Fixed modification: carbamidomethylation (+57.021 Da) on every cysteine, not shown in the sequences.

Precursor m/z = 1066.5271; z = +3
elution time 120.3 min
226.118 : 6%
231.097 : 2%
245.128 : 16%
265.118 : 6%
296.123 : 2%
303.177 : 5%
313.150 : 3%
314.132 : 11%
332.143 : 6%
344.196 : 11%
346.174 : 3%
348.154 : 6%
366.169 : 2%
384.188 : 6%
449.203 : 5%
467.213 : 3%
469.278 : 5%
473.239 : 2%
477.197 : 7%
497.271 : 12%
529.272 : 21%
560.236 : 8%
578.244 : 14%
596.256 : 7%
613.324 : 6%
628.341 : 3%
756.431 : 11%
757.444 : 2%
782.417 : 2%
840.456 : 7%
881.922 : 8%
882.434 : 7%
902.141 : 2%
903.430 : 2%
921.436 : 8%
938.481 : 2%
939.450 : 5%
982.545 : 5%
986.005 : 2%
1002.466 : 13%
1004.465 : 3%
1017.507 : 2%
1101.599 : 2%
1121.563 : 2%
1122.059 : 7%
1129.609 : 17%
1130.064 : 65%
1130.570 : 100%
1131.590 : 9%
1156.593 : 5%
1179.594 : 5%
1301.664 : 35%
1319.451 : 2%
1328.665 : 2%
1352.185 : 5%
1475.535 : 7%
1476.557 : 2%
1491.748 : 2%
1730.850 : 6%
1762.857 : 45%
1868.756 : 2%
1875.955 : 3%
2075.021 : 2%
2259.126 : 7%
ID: ETTYTPFVPQSALPSSYTAGEVDKVPEQR
Probability: 99%
Molecular formula: C142H217N35O49
Calculated monoisotopic mass: 3196.5564 Da
Explained intensity: 77%
Residues whose order the peaks leave open: E1-T2, P6-F7, P9-Q10, S11-A12, P14-S16, T18-A19, G20-D23, P26-E27, Q28-R29
Marked peaks: 226.118 is internal PQ, 231.097 is b2, 245.128 is internal PF, 265.118 is internal TY, 303.177 is y2, 313.150 is internal PQS, 314.132 is b3-H2O, 332.143 is b3, 344.196 is internal PFV, 346.174 is internal TPF, 384.188 is internal PQSA, 467.213 is internal TTYT, 477.197 is b4-H2O, 497.271 is internal PQSAL, 529.272 is y4, 578.244 is b5-H2O, 596.256 is b5, 628.341 is y5, 756.431 is y6, 881.922 is y16++, 921.436 is b8-H2O, 938.481 is y17++, 939.450 is b8, 1017.507 is y19++, 1121.563 is y21-NH3++, 1130.064 is y21++, 1130.570 is y21++ 13C, 1156.593 is y10, 1179.594 is y22++, 1301.664 is y24++, 1328.665 is y12, 1352.185 is y25++, 1491.748 is y13, 1762.857 is y16, 1875.955 is y17, 2259.126 is y21

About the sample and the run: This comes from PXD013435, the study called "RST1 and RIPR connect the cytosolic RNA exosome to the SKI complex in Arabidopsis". This one is from Arabidopsis thaliana. Sample details: strain: Col-0; material: flower buds. The proteins had been digested by trypsin. The experiment used Q Exactive as its mass spectrometer.